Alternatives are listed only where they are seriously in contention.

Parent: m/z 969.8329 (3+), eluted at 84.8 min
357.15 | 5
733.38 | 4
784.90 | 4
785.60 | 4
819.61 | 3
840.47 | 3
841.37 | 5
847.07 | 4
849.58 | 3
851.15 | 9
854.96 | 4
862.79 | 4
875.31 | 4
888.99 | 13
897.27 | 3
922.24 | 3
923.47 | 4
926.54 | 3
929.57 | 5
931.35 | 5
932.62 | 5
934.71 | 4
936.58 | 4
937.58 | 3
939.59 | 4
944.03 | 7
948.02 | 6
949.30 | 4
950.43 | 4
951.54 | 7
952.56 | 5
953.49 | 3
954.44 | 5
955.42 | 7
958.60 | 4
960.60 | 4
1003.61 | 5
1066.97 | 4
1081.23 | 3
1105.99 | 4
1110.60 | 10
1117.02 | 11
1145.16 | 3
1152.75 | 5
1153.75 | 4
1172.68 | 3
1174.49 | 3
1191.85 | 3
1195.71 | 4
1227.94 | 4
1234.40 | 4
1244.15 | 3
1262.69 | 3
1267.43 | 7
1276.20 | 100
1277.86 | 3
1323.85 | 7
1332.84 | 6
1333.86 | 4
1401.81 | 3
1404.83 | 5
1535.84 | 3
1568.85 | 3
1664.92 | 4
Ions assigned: 785.60 [y15++]; 944.03 [y18++ +TSE]; 1066.97 [y20++ +FV]; 1110.60 [y21++ +S]; 1276.20 [y24++ +PSF]; 851.15 [y24+++]; 1332.84 [y25++ +I]; 888.99 [y25+++]; 357.15 [b3 +DKI]; 1003.61 [b9-H2O]
Hits:
- DKIPSFSFVTSEPYIGHLGIQ[Deamidated]GVGDSR (confidence 70%)

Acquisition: Derived from Acidithiobacillus caldus. The sample: strain: DSM 8584; genome: GCF_000175575.2; setting: axenic continuous culture, 38 °C; medium: Mackintosh basal salt medium with 5 mM potassium tetrathionate, pH 2.0. Peptides were generated by digestion with trypsin. Instrument: LTQ Orbitrap Elite, CID. Fragment tolerance: 0.5 m/z.